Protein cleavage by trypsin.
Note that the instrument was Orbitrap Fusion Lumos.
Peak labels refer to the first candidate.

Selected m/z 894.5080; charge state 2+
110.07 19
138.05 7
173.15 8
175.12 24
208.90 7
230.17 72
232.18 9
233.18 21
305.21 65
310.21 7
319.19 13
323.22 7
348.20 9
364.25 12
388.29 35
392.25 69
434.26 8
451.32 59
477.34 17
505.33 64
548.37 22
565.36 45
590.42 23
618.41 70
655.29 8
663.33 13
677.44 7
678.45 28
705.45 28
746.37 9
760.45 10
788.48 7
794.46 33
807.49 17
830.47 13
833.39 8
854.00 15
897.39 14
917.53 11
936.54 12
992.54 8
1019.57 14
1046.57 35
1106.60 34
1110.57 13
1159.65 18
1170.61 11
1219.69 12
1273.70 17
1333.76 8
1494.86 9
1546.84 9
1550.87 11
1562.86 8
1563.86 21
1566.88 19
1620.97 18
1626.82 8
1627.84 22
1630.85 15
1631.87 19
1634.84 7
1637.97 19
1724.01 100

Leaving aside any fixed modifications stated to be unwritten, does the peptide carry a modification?
Yes, it has a TMTpro tag on the N-terminus, oxidation on M5 and a TMTpro tag on K10.

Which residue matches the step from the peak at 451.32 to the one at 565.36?
The interval measures 114.04 and matches asparagine (N), residue mass 114.04.

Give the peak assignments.
451.32 = y1; 565.36 = y2; 678.45 = y3; 807.49 = y4; 936.54 = y5; 1170.61 = y7; 392.25 = b1; 505.33 = b2; 618.41 = b3; 705.45 = b4; 1110.57 = b7; 1019.57 = y6-CH4SO; 1106.60 = y7-CH4SO; 1219.69 = y8-CH4SO; 788.48 = b5-CH4SO; 917.53 = b6-CH4SO; 1046.57 = b7-CH4SO; 1159.65 = b8-CH4SO; 1273.70 = b9-CH4SO; 364.25 = a1; 477.34 = a2; 590.42 = a3; 305.21 = intact tag

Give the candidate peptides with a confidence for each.
(tmtpro)-SLISM(ox)EEINK(tmtpro) (0.99)

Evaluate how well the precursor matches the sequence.
m/z calculated: 894.5071. Resulting error: +1.0 ppm.

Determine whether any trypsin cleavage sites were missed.
No site was missed.

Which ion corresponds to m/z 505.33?
m/z: 505.33 | Ion: b2 | Description: the first 2 residues (SL), charge 1+